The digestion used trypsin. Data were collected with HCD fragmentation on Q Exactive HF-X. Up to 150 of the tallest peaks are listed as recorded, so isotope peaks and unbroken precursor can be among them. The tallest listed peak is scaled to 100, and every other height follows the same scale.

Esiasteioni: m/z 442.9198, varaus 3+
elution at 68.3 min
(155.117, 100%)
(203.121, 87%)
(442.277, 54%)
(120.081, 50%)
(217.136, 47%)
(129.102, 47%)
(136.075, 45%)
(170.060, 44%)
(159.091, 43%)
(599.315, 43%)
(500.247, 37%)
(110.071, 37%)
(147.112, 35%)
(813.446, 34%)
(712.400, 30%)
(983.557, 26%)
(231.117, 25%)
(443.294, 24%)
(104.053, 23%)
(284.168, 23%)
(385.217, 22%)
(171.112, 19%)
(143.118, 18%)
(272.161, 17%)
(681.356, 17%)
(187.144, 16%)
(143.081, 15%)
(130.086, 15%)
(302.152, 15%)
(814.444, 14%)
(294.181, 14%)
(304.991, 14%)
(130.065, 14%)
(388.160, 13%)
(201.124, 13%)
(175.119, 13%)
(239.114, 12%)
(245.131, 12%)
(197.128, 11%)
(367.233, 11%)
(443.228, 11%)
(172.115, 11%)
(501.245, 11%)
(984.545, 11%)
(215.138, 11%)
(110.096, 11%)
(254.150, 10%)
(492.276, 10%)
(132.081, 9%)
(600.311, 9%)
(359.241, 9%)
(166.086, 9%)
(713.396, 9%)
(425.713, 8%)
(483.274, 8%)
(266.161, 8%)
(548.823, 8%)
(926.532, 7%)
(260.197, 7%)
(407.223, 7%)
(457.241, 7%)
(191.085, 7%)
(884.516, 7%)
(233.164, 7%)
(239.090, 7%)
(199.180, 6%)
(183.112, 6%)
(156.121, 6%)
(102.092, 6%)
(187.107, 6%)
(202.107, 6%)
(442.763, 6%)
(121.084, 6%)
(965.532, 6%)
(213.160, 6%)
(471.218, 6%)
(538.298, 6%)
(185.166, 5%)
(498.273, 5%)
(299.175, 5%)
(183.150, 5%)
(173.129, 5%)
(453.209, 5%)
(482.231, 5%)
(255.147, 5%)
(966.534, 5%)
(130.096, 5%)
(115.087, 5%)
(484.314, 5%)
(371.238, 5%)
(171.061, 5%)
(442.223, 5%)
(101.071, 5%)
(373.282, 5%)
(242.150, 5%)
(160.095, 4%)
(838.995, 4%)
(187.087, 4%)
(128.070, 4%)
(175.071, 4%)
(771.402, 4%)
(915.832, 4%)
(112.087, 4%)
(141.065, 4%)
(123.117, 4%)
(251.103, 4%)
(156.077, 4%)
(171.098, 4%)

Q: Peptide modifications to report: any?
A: No modification to report.

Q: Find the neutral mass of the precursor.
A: With 1.00728 as the proton mass, (m/z − 1.00728) × 3 = 1325.738 Da.

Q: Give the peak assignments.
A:
* 203.121 = a2
* 129.102 = y1-H2O
* 599.315 = y5
* 500.247 = y4
* 110.071 = Imm-H
* 147.112 = y1
* 813.446 = y7
* 712.400 = y6
* 983.557 = y9
* 231.117 = b2
* 104.053 = Imm-M
* 284.168 = y2
* 385.217 = y3
* 272.161 = int(GLT)
* 130.086 = y1-NH3
* 302.152 = int(MIG)
* 814.444 = y7 13C
* 254.150 = int(GLT-H2O)
* 492.276 = y9++
* 483.274 = y9-H2O++
* 266.161 = y2-H2O
* 548.823 = y10++
* 926.532 = y8
* 407.223 = y7++
* 965.532 = y9-H2O
* 453.209 = int(VDTH)
* 482.231 = y4-H2O
* 966.534 = y9-H2O 13C

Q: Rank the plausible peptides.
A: {"VMIGLTLVDTHK": "very strong, 99%"}

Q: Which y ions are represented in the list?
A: y1, y2, y3, y4, y5, y6, y7, y8, y9 and y10.

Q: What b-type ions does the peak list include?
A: b2.

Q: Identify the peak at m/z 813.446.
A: m/z 813.446 is labelled y7, which refers to the last 7 residues (TLVDTHK), charge 1+.